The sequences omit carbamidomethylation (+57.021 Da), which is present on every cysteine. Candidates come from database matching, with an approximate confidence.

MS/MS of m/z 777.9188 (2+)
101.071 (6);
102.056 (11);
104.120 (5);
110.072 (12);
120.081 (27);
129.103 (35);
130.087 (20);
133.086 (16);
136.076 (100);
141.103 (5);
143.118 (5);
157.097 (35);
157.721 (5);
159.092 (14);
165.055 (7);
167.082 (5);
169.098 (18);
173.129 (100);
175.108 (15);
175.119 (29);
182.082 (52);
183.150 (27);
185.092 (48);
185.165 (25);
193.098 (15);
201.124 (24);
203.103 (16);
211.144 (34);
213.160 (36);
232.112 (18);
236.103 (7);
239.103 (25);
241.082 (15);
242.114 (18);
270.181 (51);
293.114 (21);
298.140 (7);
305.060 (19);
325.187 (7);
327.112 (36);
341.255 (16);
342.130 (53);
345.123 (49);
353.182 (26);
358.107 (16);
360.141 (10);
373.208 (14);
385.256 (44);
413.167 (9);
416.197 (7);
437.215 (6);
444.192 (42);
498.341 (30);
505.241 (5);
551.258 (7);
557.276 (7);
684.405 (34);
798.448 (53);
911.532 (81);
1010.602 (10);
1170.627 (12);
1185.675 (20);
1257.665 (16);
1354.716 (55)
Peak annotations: 175.119 y1 +R, 385.256 y3 +PL, 498.341 y4 +L, 684.405 y6 +GE, 798.448 y7 +N, 911.532 y8 +L, 1010.602 y9 +V, 1170.627 y10 +C, 1257.665 y11 +S, 1354.716 y12 +P, 201.124 b2 +SI, 173.129 a2, 270.181 a3, 327.112 int. PSC-H2O, 345.123 int. PSC, 444.192 int. PSCV, 557.276 int. PSCVL, 102.056 imm. E
Top candidate: SIPSCVLNGELPLR
Estimated confidence: very high
Runners-up: none close
Mods: only the fixed ones
Elemental formula: C67H115N19O21S
Monoisotopic mass: 1553.8236 Da
Precursor mass error: -0.3 ppm
Explained intensity: 43%
Bonds covered: 10 of 13
Taxon: Mus musculus
Measured neutral mass: 1553.823 Da
Order not fixed by the main ion series: S1-I2, G9-E10, P12-L13

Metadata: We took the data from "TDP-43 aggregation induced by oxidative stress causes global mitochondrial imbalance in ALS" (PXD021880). Taxon: Mus musculus. The proteins had been digested by trypsin. Data acquired on Q Exactive HF. The software merged each recognised isotope cluster into one peak at charge 1.